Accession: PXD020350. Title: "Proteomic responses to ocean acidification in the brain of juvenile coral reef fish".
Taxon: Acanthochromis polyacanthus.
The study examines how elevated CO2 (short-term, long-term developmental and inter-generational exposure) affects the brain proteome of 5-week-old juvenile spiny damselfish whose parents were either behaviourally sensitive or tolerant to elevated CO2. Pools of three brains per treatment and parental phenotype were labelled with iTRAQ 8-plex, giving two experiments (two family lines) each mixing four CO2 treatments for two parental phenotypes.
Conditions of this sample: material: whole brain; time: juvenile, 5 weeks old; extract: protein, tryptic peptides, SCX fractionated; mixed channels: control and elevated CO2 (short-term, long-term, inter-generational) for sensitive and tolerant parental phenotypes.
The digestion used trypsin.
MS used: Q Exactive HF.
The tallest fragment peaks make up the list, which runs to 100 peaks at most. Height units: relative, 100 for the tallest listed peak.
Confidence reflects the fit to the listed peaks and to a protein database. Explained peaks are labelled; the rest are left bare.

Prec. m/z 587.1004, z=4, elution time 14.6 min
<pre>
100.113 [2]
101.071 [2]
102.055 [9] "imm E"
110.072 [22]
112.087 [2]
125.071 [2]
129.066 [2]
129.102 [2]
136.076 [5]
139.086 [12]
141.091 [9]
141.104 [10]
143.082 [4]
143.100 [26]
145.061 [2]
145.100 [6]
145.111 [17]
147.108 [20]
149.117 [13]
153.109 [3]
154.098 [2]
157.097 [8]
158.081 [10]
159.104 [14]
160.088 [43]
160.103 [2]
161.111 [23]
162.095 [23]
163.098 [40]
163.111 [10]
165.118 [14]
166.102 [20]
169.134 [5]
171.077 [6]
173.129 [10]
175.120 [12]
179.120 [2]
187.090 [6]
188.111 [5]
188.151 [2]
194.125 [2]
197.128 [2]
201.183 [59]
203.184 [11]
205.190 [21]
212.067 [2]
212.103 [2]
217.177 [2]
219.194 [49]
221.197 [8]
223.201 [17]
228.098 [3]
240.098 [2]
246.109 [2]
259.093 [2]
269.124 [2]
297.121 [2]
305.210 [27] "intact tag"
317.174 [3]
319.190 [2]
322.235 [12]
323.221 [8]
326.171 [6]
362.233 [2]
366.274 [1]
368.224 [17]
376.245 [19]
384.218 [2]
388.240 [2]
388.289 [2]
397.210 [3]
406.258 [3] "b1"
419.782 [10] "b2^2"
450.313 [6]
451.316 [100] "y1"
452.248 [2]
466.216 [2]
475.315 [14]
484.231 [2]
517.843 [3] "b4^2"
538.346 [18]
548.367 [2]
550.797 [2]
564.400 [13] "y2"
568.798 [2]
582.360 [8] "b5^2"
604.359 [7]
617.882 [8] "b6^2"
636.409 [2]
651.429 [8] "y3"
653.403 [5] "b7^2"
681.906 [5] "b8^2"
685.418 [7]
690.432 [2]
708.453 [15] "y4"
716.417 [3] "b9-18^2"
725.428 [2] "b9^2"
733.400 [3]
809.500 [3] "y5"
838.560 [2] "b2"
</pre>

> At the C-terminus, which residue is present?
The residue is lysine (K).

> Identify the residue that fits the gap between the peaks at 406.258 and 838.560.
The gap is 432.302, which matches lysine (K) with an iTRAQ 8-plex tag, residue mass 432.300.

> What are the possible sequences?
[iTRAQ8plex]-TK[iTRAQ8plex]PVEAAGSSTGSIK[iTRAQ8plex]
Confidence: firm